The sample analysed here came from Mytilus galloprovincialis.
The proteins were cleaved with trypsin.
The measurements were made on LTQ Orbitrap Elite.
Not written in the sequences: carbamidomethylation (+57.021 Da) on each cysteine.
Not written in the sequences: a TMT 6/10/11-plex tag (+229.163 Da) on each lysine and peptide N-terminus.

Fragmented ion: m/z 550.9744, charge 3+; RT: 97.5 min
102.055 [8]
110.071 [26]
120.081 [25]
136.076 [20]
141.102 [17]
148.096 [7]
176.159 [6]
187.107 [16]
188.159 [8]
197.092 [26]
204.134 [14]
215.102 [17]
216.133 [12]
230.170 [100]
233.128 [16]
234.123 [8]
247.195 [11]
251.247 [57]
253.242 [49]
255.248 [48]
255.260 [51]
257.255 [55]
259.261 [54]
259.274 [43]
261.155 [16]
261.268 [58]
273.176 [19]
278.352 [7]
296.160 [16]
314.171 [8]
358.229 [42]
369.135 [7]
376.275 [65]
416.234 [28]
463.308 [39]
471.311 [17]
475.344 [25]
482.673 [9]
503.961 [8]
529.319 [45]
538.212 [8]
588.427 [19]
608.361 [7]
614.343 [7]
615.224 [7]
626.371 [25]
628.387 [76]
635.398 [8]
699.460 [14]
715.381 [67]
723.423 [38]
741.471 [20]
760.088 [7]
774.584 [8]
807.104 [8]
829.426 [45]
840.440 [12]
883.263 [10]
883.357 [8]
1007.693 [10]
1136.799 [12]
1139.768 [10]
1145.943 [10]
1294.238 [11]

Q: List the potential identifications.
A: QIEDNVPYSK (99%)

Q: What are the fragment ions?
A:
Imm-E	102.055
Imm-Y	136.076
intact tag	230.170
b1	358.229
y1	376.275
y2	463.308
b2	471.311
y3-H2O	608.361
y3	626.371
b4	715.381
y4	723.423
b5	829.426

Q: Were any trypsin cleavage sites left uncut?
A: None present.